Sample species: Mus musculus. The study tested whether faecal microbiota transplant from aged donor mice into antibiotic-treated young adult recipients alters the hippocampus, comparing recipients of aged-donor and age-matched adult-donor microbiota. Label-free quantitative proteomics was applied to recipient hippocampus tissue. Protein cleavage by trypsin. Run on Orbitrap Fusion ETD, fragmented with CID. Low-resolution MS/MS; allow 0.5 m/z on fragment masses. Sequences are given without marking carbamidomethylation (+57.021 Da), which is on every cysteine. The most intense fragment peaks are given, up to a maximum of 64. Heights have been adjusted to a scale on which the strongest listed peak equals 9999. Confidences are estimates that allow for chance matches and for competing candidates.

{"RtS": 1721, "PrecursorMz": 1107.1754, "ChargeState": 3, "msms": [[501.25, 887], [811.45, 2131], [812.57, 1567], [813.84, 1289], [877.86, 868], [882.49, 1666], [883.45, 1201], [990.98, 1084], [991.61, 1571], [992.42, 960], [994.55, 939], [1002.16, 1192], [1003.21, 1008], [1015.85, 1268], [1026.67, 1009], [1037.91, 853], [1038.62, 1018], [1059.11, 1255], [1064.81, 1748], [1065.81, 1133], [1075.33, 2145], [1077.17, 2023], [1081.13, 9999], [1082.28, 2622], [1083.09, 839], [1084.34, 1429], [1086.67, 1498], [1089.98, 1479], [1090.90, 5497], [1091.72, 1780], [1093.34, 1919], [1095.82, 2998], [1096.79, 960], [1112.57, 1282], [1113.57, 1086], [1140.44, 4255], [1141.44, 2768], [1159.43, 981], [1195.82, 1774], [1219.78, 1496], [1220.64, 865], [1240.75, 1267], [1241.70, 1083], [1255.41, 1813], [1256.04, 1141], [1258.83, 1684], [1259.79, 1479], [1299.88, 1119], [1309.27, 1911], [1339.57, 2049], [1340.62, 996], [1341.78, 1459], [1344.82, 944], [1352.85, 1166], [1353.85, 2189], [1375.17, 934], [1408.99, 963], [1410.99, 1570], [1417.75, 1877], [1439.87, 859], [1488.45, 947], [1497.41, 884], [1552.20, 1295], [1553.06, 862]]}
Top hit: AGEASAESTGAADGAAPEEGEAKKTEAPAAAGPEAK and a sodium ion in place of a proton (+21.982 Da), position not fixed by the fragments
Certainty: toss-up
What each peak is:
* 501.25 = y5
* 811.45 = y9
* 877.86 = y18++
* 882.49 = y10
* 883.45 = y10 13C
* 990.98 = y20++
* 994.55 = y11-NH3
* 1026.67 = y21++
* 1064.81 = y34+++
* 1090.90 = y23++
* 1112.57 = y12
* 1113.57 = y12 13C
* 1140.44 = b13
* 1141.44 = b13 13C
* 1159.43 = y24++
* 1219.78 = b26++
* 1240.75 = y13
* 1241.70 = y13 13C
* 1255.41 = b27++
* 1258.83 = y27++
* 1309.27 = y28++
* 1339.57 = b16
* 1340.62 = b16 13C
* 1352.85 = y29++
* 1439.87 = y15